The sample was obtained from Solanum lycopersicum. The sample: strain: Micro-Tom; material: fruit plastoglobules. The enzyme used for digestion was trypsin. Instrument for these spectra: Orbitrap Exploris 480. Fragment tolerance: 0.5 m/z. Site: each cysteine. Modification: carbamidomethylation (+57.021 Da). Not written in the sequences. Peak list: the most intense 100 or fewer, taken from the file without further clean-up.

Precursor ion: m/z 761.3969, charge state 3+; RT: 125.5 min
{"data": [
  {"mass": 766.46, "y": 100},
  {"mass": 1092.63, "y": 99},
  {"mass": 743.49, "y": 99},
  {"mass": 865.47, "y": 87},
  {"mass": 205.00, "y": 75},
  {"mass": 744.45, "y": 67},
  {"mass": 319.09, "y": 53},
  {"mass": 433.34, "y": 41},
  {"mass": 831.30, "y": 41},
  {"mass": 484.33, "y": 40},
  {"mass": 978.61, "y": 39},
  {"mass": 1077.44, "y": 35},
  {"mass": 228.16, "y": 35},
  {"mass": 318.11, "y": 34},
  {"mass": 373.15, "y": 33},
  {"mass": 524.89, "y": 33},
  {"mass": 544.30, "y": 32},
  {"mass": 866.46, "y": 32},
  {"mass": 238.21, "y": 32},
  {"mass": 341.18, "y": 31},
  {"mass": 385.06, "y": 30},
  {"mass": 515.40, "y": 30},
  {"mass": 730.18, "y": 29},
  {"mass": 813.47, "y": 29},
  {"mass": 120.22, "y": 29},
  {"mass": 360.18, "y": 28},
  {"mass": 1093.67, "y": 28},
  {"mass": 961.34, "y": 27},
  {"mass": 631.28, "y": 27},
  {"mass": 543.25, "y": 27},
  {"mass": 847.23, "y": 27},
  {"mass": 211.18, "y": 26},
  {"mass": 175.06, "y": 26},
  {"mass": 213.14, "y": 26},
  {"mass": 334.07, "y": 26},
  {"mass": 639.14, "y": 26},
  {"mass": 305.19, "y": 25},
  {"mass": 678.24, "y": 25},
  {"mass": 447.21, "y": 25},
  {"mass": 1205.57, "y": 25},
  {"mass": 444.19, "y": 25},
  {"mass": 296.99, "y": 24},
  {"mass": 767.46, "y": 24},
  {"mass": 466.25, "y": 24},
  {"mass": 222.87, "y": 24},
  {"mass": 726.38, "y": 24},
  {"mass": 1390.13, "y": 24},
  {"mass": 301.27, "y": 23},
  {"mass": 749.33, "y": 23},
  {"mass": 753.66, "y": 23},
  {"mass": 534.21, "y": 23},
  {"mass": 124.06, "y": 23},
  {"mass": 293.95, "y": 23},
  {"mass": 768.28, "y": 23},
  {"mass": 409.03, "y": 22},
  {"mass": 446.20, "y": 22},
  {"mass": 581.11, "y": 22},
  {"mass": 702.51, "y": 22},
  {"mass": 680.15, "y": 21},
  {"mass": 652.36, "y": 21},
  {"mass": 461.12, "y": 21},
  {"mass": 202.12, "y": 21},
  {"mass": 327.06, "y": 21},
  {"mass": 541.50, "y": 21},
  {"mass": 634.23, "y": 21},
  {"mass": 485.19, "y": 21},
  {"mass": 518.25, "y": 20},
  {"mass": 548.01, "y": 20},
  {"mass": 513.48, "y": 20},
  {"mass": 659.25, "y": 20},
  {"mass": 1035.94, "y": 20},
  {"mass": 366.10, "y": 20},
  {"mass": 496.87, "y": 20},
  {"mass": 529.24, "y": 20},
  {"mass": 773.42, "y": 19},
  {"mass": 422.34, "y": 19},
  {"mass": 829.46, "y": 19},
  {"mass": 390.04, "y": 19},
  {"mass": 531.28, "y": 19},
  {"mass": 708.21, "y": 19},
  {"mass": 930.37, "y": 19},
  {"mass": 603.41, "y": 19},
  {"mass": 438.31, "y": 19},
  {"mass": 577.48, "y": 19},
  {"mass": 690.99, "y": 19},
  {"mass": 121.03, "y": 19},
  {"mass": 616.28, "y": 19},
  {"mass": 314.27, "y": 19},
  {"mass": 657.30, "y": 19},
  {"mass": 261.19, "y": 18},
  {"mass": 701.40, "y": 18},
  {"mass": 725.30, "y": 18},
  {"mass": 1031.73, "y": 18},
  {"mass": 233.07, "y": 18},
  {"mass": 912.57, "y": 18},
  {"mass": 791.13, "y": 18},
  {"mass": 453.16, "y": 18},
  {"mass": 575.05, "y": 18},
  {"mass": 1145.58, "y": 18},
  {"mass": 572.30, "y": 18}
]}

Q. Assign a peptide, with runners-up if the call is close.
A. GM[+15.9949]IEPISSVFINLVNADFTAK - 99%

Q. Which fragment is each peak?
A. 319.09 (y3 +TAK), 466.25 (y4 +F), 652.36 (y6 +AD), 766.46 (y7 +N), 865.47 (y8 +V), 433.34 (y8 2+), 978.61 (y9 +L), 1092.63 (y10 +N), 1205.57 (y11 +I), 603.41 (y11 2+), 205.00 (b2 +GM[+15.9949]), 318.11 (b3 +I), 447.21 (b4 +E), 544.30 (b5 +P), 657.30 (b6 +I), 831.30 (b8 +SS), 930.37 (b9 +V), 1077.44 (b10 +F), 749.33 (y7-NH3), 912.57 (b9-H2O), 726.38 (y13 2+ or b7-H2O), 813.47 (y15 2+ or b8-H2O), 120.22 (imm. F), 767.46 (y7 isotope), 866.46 (y8 isotope), 1093.67 (y10 isotope)

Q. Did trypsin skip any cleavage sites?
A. No, none.

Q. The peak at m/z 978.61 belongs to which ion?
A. For m/z 978.61, the assignment is y9: the last 9 residues (LVNADFTAK), charge 1+.

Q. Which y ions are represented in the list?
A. y3, y4, y6, y7, y8, y9, y10 and y11.

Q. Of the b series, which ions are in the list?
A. b2, b3, b4, b5, b6, b8, b9 and b10.